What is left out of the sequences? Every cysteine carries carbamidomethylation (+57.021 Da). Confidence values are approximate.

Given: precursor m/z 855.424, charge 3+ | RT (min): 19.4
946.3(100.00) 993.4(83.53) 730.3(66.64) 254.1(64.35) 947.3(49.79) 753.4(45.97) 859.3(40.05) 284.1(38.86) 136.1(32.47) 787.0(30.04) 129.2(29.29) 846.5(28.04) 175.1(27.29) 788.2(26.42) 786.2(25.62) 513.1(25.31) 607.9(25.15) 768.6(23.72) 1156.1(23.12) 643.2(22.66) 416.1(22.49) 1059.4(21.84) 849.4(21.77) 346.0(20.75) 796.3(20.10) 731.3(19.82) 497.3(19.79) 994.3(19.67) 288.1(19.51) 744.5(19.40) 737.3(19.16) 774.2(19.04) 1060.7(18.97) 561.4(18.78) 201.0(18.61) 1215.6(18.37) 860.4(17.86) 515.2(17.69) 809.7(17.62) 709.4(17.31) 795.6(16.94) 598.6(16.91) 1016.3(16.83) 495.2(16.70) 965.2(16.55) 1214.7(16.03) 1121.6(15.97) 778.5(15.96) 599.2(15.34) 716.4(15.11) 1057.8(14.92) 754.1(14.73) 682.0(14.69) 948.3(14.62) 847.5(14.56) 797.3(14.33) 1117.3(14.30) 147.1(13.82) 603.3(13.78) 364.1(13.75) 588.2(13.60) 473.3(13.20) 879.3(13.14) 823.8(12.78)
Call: PRPPICGTNPEGNDLSESQVQIR
Probability: 0.99
PTMs: only the fixed ones; Elemental formula: C106H174N34O38S; Calculated monoisotopic mass: 2563.2449 Da; Explained intensity: 47%; Bonds covered: 11 of 22; From protein: DNA-directed RNA polymerase I subunit RPA1 (RpI1, P91875); Species: Drosophila melanogaster; Order taken from the database: P1-R2, P3-T8, P10-D14, I22-R23
Annotation: b2 254.1, y2 288.1, y3 416.1, y4 515.2, y5 643.2, y6 730.3, y6 isotope 731.3, b14 2+ 753.4, y14 2+ 786.2, b15 2+ 809.7, parent-H2O 3+ 849.4, y7 859.3, y7 isotope 860.4, b8 879.3, y8 946.3, y8 isotope 947.3, b9 993.4, b9 isotope 994.3, b19-H2O 2+ 1016.3, y9 1059.4, y21 2+ 1156.1

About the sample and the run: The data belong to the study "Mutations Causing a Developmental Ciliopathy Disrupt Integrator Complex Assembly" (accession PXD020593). Species in the dataset: Drosophila melanogaster and Homo sapiens. Sample conditions: strain: S2. Enzymatic digestion was performed using trypsin. The instrument in this experiment was Orbitrap Fusion. Fragment masses are of low resolution, good to about 0.5 m/z.